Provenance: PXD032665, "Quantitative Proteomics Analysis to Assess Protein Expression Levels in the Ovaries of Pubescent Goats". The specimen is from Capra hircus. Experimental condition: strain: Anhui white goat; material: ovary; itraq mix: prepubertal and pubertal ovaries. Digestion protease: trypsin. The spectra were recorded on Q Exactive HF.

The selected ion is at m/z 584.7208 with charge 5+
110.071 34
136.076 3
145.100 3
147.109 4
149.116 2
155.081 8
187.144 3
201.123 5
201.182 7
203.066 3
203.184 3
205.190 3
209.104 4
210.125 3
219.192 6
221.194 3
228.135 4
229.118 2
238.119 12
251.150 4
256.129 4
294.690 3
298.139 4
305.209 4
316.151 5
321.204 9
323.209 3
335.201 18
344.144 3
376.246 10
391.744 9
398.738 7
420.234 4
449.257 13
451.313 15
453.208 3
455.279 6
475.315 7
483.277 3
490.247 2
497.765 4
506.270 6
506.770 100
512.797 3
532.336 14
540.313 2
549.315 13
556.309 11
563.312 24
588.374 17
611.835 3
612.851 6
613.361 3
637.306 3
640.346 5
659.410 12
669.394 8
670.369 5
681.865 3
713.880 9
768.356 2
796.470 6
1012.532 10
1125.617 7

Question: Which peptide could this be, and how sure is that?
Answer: [+304.2054]-AVGHLDDLPGTLSDLSDLHAHK[+304.2054] (prob. 0.99)

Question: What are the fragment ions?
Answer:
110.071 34 imm H
136.076 3 unknown
145.100 3 unknown
147.109 4 unknown
149.116 2 unknown
155.081 8 internal PG
187.144 3 unknown
201.123 5 internal LS
201.182 7 unknown
203.066 3 internal SD
203.184 3 unknown
205.190 3 unknown
209.104 4 internal HA
210.125 3 unknown
219.192 6 unknown
221.194 3 unknown
228.135 4 unknown
229.118 2 internal LD
238.119 12 internal PGT-H2O
251.150 4 internal HL
256.129 4 internal PGT
294.690 3 y2++
298.139 4 internal LSD-H2O
305.209 4 intact tag
316.151 5 internal LSD
321.204 9 unknown
323.209 3 unknown
335.201 18 b4++
344.144 3 internal LDD
376.246 10 b1
391.744 9 b5++
398.738 7 y4++
420.234 4 unknown
449.257 13 b6++
451.313 15 y1
453.208 3 internal SDLH
455.279 6 y5++
475.315 7 b2
483.277 3 unknown
490.247 2 unknown
497.765 4 b7-H2O++
506.270 6 unknown
506.770 100 b7++
512.797 3 y6++
532.336 14 b3
540.313 2 unknown
549.315 13 unknown
556.309 11 y7++
563.312 24 b8++
588.374 17 y2
611.835 3 b9++
612.851 6 y8++
613.361 3 unknown
637.306 3 unknown
640.346 5 b10++
659.410 12 y3
669.394 8 b4
670.369 5 y9++
681.865 3 b11-H2O++
713.880 9 y10++
768.356 2 unknown
796.470 6 y4
1012.532 10 b7
1125.617 7 b8